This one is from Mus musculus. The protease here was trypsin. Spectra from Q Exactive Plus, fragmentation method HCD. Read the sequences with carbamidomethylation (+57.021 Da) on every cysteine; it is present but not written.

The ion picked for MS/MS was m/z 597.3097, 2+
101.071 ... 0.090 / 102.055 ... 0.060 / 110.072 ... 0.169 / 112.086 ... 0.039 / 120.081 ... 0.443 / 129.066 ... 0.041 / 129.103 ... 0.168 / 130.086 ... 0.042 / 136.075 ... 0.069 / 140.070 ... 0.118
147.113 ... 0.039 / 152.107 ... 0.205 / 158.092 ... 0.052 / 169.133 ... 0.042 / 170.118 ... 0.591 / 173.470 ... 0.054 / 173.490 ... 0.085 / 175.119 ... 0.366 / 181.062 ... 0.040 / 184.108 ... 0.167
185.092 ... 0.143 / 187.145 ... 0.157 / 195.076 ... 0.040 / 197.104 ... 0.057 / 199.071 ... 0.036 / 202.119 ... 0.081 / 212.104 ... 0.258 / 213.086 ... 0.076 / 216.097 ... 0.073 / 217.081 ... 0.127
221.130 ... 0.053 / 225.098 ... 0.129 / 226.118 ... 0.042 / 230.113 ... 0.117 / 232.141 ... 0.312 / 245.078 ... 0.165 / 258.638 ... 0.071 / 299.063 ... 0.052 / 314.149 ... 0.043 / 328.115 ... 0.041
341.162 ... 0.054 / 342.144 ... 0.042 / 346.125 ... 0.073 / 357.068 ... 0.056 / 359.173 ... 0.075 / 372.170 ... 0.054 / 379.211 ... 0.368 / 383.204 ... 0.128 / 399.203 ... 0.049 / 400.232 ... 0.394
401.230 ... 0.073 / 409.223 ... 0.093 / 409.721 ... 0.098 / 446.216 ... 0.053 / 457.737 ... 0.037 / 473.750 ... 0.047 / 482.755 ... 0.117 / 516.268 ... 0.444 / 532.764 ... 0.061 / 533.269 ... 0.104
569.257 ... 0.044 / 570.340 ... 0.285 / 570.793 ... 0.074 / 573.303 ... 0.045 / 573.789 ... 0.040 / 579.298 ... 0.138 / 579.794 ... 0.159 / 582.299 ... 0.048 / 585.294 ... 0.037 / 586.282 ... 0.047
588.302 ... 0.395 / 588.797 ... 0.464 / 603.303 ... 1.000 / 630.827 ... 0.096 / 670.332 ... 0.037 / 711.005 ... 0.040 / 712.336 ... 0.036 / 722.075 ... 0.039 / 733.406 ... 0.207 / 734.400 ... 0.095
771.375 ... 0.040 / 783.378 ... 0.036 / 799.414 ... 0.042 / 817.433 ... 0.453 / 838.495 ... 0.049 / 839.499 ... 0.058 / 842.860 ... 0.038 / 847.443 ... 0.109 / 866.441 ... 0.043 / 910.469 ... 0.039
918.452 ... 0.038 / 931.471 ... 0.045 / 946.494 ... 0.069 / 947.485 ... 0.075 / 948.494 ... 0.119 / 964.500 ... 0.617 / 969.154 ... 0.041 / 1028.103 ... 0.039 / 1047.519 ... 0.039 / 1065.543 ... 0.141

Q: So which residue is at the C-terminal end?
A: Arginine, R.

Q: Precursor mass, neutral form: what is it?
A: The expression (m/z − 1.00728) × 2 evaluates to 1192.605 Da.

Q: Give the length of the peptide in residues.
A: Its length is 9 residues.

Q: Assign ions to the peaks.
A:
mz,ion
175.119,y1+
232.141,y2+
379.211,y3+
516.268,y4+
258.638,y4++
603.303,y5+
817.433,y6+
409.223,y6++
964.500,y7+
482.755,y7++
1065.543,y8+
230.113,b2+
158.092,y1-NH3+
585.294,y5-H2O+
586.282,y5-NH3+
799.414,y6-H2O+
946.494,y7-H2O+
947.485,y7-NH3+
473.750,y7-H2O++
212.104,b2-H2O+
213.086,b2-NH3+
359.173,b3-H2O+
573.303,b4-H2O+
399.203,b6-H2O++
101.071,a1+
202.119,a2+
588.302,precursor-H2O++
588.797,precursor-NH3++
197.104,int(SH-CO)
225.098,int(SH)
372.170,int(SHF)
110.072,imm(H)
112.086,imm(R-NH3)
120.081,imm(F)
409.721,y6++ isotope

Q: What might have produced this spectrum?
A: QTFK(+86.04)SHFGR
Confidence in the match: 0.90
Close rivals: none close

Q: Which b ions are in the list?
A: b2.